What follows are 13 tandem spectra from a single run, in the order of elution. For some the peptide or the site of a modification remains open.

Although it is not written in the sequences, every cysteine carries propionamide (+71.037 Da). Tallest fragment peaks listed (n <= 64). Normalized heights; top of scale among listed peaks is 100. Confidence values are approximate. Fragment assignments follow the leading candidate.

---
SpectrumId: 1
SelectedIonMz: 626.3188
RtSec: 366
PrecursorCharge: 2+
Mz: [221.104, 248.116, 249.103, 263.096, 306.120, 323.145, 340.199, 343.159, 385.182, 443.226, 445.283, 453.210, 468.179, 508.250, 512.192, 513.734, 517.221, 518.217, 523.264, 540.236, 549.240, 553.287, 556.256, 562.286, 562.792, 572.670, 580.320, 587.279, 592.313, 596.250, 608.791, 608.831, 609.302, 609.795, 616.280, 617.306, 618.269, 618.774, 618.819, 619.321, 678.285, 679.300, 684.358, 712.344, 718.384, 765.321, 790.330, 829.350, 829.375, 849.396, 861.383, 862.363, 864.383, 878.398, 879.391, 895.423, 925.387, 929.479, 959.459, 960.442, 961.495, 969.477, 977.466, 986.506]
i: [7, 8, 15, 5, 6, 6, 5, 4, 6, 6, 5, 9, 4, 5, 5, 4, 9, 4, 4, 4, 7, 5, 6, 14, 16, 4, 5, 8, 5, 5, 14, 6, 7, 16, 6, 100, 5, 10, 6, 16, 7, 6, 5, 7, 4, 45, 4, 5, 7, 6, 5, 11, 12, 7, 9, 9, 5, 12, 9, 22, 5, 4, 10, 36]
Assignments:
248.116 b2-18
249.103 b2-17
306.120 b3-17
323.145 b3
445.283 y4
517.221 b5-17
556.256 int(PNVCA)
562.286 y10^2
562.792 y10^2+i
616.280 b6-17
617.306 precursor-18^2
619.321 y5
718.384 y6
790.330 b7-17
861.383 b8-17
878.398 b8
929.479 y8
959.459 b9-18
960.442 b9-17
969.477 y9-17
977.466 b9
986.506 y9
Candidate peptides:
* QHGPNVCAVQK, 0.99
Elemental formula: C52H86N18O16S
Precursor mass error: +3.2 ppm
From protein: Transforming growth factor-beta-induced protein ig-h3 (TGFBI, Q15582)
Protein positions: 43-53
Apparently also in the isolation window: GSGSTVSEAECR (2+, m/z 627.28): y4 549.240, y5 678.285, y6 765.321, y7 864.383

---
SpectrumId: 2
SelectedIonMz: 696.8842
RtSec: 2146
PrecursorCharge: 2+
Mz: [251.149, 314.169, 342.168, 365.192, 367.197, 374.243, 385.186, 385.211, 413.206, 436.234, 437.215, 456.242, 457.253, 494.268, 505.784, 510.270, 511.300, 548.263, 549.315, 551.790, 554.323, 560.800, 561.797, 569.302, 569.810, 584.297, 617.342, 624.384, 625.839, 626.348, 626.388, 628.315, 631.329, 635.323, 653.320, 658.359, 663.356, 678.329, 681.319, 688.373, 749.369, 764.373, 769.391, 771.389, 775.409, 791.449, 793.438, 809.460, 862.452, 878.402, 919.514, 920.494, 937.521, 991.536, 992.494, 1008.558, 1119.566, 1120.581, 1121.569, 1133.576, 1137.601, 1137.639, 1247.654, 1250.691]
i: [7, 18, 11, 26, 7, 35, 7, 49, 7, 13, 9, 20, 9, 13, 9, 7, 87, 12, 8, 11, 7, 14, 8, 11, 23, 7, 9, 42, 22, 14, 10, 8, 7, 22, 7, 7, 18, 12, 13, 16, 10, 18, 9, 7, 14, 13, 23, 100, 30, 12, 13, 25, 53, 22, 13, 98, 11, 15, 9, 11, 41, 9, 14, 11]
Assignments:
251.149 int(LH)
365.192 int(LHN)
367.197 b4-18
374.243 y3
385.186 int(AQNA)
385.211 b4
436.234 int(NALH)
456.242 b5
494.268 y4-17
510.270 b10^2
511.300 y4
560.800 y10-17^2
569.302 y10^2
584.297 b6
617.342 y11-17^2
624.384 y5
625.839 y11^2
681.319 b7-17
688.373 precursor-17^2
769.391 b8
809.460 y7
920.494 y8-17
937.521 y8
991.536 y9-17
1008.558 y9
1120.581 y10-17
1133.576 b11
1137.601 y10
1250.691 y11
Candidate peptides:
* AALEAQNALHNIK, 0.99
Elemental formula: C60H101N19O19
Precursor mass error: +1.2 ppm
From protein: CUGBP Elav-like family member 2 (CELF2, O95319)
Protein positions: 95-107

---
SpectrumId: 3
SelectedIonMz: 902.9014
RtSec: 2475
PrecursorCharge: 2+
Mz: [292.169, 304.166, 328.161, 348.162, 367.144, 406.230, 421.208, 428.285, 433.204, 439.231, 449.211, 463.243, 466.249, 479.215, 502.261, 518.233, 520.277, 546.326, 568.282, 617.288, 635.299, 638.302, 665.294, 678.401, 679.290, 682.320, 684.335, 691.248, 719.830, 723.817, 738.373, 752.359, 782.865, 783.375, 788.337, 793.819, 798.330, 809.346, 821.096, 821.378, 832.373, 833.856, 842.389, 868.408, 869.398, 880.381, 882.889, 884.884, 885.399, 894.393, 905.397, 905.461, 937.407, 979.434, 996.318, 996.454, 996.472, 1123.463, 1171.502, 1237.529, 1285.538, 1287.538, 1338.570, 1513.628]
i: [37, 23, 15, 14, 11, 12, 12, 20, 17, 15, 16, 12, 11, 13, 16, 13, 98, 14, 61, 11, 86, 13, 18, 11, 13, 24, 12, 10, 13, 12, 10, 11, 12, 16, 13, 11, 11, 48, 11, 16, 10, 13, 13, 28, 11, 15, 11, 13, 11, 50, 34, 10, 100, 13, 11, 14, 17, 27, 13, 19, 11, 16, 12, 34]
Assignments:
292.169 b2
406.230 y4
439.231 b3
463.243 y5
502.261 y6-18
520.277 y6
568.282 b4
617.288 y7-18
635.299 y7
665.294 b5-17
682.320 b5
809.346 y8
821.378 y15^2
868.408 b6
880.381 y9
894.393 precursor-17^2
937.407 y10
979.434 b8-17
996.454 b8
1123.463 y11
1237.529 y12
1285.538 b10
1513.628 y14
Candidate peptides:
* YKFENWGACDGGTGTK, 0.99
Elemental formula: C79H113N21O26S
Precursor mass error: -0.2 ppm
From protein: Midkine (MDK, P21741)
Protein positions: 86-101

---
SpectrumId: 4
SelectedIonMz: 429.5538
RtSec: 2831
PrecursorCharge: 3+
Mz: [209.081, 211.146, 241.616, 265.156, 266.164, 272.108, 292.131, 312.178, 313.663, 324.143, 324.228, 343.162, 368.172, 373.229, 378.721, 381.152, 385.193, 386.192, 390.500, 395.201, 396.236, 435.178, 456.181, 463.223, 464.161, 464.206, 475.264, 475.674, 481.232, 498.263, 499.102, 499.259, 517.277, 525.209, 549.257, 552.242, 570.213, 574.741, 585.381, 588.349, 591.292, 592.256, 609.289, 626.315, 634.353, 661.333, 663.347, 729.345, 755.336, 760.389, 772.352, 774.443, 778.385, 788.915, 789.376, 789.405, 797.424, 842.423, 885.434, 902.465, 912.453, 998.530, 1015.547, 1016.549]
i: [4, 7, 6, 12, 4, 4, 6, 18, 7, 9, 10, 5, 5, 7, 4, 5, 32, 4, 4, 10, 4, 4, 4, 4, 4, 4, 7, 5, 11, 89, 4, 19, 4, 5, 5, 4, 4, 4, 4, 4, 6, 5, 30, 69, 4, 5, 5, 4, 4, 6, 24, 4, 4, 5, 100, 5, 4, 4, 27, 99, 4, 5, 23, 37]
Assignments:
211.146 int(PL)
272.108 b2
292.131 int(YQ)
312.178 y2
313.663 y4^2
324.228 int(PLL)
385.193 b3
395.201 y5^2
481.232 y3-17
498.263 y3
591.292 int(LYQW)
609.289 y4-17
626.315 y4
661.333 b5
772.352 y5-17
789.376 y5
789.405 b6
885.434 y6-17
902.465 y6
998.530 y7-17
1015.547 y7
Candidate peptides:
* CPLLYQWHR, 0.99
Elemental formula: C60H87N17O13S
Precursor mass error: +0.4 ppm
From protein: LanC-like protein 2 (LANCL2, Q9NS86)
Protein positions: 248-256

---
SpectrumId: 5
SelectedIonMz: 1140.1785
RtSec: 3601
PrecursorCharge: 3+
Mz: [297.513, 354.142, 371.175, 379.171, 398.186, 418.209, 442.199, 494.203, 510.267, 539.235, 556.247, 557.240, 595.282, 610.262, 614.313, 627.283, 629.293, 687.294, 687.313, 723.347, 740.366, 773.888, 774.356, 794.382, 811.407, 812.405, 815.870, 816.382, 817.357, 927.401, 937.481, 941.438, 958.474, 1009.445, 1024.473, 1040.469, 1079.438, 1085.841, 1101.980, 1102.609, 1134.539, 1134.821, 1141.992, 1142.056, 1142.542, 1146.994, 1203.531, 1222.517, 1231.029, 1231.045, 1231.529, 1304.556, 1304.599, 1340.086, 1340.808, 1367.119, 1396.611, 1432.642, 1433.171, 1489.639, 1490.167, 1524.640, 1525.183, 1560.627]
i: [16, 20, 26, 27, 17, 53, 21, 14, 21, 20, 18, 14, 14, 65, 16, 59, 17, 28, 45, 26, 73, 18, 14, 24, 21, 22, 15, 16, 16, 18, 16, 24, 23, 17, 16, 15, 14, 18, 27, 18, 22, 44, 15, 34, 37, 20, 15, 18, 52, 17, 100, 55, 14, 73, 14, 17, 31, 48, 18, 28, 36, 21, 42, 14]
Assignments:
354.142 b5-17
418.209 y3
442.199 b6
556.247 b7
610.262 y11^2
627.283 b8
687.294 y13^2
687.313 y6
723.347 b9-17
740.366 b9
794.382 b10-17
811.407 b10
812.405 b10+i
815.870 y15^2
941.438 b11-17
958.474 b11
1101.980 y19^2
1222.517 y22-17^2
1231.029 y22^2
1231.529 y22^2+i
1304.556 y23^2
1340.086 y24^2
1396.611 y25^2
Candidate peptides:
* GGGQAANALAFGNSWQEETRPGCGATEPGDCPK, 0.90
Elemental formula: C142H216N44O51S2
Precursor mass error: +1.0 ppm
From protein: IgGFc-binding protein (FCGBP, Q9Y6R7)
Protein positions: 1018-1050

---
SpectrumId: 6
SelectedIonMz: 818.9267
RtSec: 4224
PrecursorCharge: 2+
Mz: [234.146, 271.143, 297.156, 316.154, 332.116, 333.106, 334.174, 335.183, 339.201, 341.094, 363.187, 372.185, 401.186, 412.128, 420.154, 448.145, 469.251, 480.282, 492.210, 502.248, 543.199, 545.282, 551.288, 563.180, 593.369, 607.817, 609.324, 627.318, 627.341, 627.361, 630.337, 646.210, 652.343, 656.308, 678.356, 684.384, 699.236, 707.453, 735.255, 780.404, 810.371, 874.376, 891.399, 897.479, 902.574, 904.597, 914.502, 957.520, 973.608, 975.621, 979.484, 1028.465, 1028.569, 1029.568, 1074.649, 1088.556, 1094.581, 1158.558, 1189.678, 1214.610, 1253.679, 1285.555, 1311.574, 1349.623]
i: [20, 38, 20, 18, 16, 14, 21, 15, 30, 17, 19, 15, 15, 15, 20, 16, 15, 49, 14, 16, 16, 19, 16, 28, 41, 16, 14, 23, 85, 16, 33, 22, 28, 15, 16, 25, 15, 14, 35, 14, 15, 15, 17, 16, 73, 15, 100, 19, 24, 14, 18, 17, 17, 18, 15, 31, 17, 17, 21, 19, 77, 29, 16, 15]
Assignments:
234.146 y2
334.174 int(FVS)
420.154 a4
448.145 b4
480.282 y4
563.180 b5
593.369 y5
646.210 b6-18
735.255 b7
902.574 y8
973.608 y9
1074.649 y10
1189.678 y11
Candidate peptides:
* CGSEDTAPVIIFVSK, 0.99
Elemental formula: C72H117N17O24S
Precursor mass error: +12.8 ppm
From protein: Elongation factor-like GTPase 1 (EFL1, Q7Z2Z2)
Protein positions: 402-416
Apparently also in the isolation window: GVNLPGAAVDLPAVSEK (2+, m/z 818.95): y3 363.187, y9 957.520, y10 1028.569, y13 1253.679

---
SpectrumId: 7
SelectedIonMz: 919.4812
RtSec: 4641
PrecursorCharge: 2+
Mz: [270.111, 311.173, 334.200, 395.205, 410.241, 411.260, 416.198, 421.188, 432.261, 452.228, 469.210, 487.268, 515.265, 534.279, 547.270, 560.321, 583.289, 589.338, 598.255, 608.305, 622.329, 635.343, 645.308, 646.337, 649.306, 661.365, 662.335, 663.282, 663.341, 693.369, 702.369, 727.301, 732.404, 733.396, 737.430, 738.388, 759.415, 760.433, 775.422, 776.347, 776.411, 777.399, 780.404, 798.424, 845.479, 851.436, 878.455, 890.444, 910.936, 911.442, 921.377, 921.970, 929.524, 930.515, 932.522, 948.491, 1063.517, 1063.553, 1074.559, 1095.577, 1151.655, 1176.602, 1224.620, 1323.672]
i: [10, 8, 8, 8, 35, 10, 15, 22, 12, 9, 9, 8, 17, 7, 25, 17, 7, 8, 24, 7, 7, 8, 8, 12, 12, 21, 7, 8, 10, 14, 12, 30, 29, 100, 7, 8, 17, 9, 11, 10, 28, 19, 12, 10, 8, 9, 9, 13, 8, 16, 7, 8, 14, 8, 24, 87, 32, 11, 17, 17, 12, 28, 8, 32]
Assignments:
395.205 y3
416.198 b3
421.188 int(CVF)
452.228 y4
487.268 a4
515.265 b4
534.279 int(CVFL)
622.329 y6
645.308 b5-17
662.335 b5
693.369 y7
775.422 b6
780.404 y8
851.436 y9
890.444 b7
948.491 y10
1063.517 y11
1176.602 y12
1323.672 y13
Candidate peptides:
* LQCVFLDPASAGIGYGR, 0.90
Elemental formula: C82H128N22O24S
Precursor mass error: +15.5 ppm
From protein: Rho GTPase-activating protein 35 (ARHGAP35, Q9NRY4)
Protein positions: 728-744
Apparently also in the isolation window: EPLM(ox)EEYSIATQVWK (2+, m/z 920.45): y3 432.261, y4 560.321, y5 661.365, y6 732.404, y8 932.522, y10 1224.620

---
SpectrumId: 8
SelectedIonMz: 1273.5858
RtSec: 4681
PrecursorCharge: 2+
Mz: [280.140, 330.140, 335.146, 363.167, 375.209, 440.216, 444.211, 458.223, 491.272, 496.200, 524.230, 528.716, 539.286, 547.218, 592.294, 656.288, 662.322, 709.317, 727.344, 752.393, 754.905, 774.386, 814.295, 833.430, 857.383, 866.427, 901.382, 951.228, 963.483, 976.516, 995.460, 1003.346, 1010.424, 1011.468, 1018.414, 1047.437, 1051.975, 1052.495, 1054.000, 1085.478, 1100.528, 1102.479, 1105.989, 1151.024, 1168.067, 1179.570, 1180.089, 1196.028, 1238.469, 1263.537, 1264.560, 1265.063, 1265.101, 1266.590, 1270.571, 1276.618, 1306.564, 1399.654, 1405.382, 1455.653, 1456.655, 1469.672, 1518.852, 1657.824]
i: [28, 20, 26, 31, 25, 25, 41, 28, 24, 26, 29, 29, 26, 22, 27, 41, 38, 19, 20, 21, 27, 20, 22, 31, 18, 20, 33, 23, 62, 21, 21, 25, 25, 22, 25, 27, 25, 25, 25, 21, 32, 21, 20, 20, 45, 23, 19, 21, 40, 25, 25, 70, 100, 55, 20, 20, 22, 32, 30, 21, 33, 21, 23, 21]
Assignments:
330.140 b3-17
539.286 y5
662.322 b6
727.344 y7
901.382 y8
1100.528 y23^2
1265.101 precursor-17^2
1270.571 y13
1276.618 b13
1455.653 y15
1456.655 y15+i
Candidate peptides:
* QAFTDVATGSLGQGLGAACGMAYTGK, 0.90
Elemental formula: C108H172N30O37S2
Precursor mass error: -14.6 ppm
From protein: Transketolase (TKT, P29401)
Protein positions: 115-140

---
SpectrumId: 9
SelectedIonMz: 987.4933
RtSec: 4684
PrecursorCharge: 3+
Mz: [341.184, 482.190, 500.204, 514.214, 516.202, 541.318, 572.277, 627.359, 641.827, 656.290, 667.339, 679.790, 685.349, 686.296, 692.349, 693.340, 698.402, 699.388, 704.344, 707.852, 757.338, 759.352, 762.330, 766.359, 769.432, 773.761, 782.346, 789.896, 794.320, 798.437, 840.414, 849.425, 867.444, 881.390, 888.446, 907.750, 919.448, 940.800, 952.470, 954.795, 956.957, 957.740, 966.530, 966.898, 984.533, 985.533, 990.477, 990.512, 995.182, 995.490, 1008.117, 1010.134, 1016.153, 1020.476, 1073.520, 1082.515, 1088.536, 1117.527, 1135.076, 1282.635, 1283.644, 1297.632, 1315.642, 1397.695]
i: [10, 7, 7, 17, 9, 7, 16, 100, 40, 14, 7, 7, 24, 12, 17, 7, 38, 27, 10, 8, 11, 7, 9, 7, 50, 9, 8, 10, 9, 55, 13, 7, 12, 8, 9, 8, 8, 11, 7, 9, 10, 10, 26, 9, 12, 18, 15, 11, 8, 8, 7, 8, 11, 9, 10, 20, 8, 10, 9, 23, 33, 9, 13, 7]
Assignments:
341.184 y6-17^2
514.214 int(PDSDV)
572.277 b5
627.359 y5
641.827 y12^2
667.339 b6-18
685.349 b6
692.349 y13^2
698.402 y6
769.432 y7
798.437 b7
867.444 b8-18
966.530 b9-18
984.533 b9
1073.520 y20-17^2
1282.635 y12
1283.644 y12+i
1297.632 b12-18
1315.642 b12
1397.695 b13-17
Candidate peptides:
* VSQQELLSVDESVYTPDSDVAAPQINR, 0.90
Elemental formula: C126H202N34O48
Precursor mass error: +5.7 ppm
From protein: DCC-interacting protein 13-beta (APPL2, Q8NEU8)
Protein positions: 249-275

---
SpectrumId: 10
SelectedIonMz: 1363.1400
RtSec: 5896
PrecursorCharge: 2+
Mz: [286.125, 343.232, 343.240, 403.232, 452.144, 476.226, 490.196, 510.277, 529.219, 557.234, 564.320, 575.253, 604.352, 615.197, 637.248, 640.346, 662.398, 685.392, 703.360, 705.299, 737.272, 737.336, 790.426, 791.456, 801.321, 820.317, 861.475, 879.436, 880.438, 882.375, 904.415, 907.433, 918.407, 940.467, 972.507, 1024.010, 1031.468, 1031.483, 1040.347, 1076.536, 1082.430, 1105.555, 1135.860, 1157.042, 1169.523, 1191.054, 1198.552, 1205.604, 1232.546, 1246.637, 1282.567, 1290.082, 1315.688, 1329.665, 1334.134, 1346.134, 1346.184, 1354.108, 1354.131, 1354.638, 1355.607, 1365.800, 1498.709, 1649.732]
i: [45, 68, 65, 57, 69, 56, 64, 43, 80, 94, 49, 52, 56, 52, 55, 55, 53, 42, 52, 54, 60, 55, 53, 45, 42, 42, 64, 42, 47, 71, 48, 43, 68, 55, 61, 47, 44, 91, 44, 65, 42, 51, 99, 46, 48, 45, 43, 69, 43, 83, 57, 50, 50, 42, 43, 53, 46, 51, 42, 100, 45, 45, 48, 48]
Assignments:
343.232 y3
662.398 y6
861.475 y8
882.375 b7
1354.131 precursor-18^2
1354.638 precursor-17^2
Candidate peptides:
* FVVYEEDMFSDQNFLAQATFPVK, 0.60
* other, 0.40

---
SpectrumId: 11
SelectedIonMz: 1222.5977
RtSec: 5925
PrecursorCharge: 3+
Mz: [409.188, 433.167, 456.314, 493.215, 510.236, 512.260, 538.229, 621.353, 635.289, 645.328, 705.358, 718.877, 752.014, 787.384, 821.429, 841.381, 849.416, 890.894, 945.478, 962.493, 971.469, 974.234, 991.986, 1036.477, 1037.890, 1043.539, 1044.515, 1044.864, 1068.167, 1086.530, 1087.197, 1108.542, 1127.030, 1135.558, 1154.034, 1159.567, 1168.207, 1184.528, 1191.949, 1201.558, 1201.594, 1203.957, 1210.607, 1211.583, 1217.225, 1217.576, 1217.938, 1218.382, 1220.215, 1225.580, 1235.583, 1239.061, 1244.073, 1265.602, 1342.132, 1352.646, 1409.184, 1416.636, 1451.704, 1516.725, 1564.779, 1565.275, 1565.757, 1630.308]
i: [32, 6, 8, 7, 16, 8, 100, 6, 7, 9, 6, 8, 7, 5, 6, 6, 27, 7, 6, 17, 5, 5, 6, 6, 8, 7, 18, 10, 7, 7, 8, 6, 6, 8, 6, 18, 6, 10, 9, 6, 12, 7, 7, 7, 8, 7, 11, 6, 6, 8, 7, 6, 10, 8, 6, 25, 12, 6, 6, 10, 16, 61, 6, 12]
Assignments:
409.188 b3
456.314 y4
510.236 a4
538.229 b4
635.289 b5
849.416 b7
945.478 b8-17
962.493 b8
1044.515 y18^2
1086.530 y28^3
1108.542 y19^2
1135.558 y29^3
1239.061 b20-18^2
1265.602 y22^2
1352.646 y23^2
1409.184 y24^2
1564.779 y27^2
Candidate peptides:
* NFFEPTLLCNVTQDM(ox)LCTHEETFGPLAPVIK, 0.90
Elemental formula: C164H253N39O50S3
Precursor mass error: +2.6 ppm
From protein: Succinate-semialdehyde dehydrogenase, mitochondrial (ALDH5A1, P51649)
Protein positions: 418-448

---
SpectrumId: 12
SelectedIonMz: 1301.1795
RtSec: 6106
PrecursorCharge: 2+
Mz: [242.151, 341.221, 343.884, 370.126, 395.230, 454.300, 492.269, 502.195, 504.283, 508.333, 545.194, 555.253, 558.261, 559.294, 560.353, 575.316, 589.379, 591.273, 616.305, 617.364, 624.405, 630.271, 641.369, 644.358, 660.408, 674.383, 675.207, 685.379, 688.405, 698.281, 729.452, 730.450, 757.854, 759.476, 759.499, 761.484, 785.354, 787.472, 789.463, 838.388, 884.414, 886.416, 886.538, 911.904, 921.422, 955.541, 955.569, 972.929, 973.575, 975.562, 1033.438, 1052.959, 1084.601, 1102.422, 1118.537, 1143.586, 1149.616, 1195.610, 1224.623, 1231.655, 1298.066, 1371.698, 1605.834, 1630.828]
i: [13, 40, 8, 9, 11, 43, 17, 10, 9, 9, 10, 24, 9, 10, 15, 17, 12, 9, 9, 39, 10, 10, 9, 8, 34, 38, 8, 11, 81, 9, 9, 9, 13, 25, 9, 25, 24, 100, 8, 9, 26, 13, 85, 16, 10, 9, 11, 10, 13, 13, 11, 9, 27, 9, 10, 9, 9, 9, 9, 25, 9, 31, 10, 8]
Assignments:
242.151 int(QL)
341.221 b3
454.300 b4
504.283 int(VQLY)
555.253 y4
617.364 b5
660.408 a6
688.405 b6
759.476 a7
785.354 y6
787.472 b7
884.414 y7
886.538 b8
955.569 b9-18
973.575 b9
1084.601 b10-18
1231.655 b11
Candidate peptides:
* LVQLYAVVSEEPIYIVTEYMNK, 0.99
Elemental formula: C121H189N25O36S
Precursor mass error: -0.1 ppm
From protein: Tyrosine-protein kinase Fyn (FYN, P06241)
Protein positions: 326-347

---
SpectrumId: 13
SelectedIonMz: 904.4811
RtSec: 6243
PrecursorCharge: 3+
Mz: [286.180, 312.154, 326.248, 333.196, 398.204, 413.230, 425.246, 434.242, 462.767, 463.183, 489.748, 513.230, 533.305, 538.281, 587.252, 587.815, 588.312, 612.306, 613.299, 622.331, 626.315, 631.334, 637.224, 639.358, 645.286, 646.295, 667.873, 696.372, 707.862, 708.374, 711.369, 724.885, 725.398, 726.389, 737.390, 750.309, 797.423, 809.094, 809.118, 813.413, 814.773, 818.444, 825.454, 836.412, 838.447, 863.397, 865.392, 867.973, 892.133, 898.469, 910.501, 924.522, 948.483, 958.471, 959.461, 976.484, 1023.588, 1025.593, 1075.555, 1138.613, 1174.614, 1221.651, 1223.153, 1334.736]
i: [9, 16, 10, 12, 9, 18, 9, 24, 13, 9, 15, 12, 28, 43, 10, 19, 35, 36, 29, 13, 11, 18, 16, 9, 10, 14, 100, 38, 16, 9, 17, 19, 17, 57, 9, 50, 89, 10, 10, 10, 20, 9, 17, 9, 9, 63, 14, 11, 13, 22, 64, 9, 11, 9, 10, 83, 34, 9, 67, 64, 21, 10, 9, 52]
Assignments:
587.815 b10^2
622.331 b11-18^2
631.334 b11^2
813.413 b14^2
898.469 precursor-18^3
1174.614 b10
Candidate peptides:
* LCLFDGNKVLSNIHTVRATWQPK, 0.50
* VFTQYSHLANHRRIHTGEKPYR isolated at M+1, 0.05
* other, 0.45
Apparently also in the isolation window: YSPDCIIIVVSNPVDILTYVTWK (3+, m/z 903.81): y3 434.242, b4 463.183, y4 533.305, b5 637.224, y5 696.372, b6 750.309, y6 797.423, b7 863.397, y7 910.501, b8 976.484, y8 1023.588, b9 1075.555, y9 1138.613, y11 1334.736

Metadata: Material from Homo sapiens was analysed. Conditions of this sample: material: cerebral cortex; clinical group: Alzheimer disease; extract: sarkosyl-insoluble fraction. Cleavage enzyme: trypsin. Instrument: timsTOF Pro.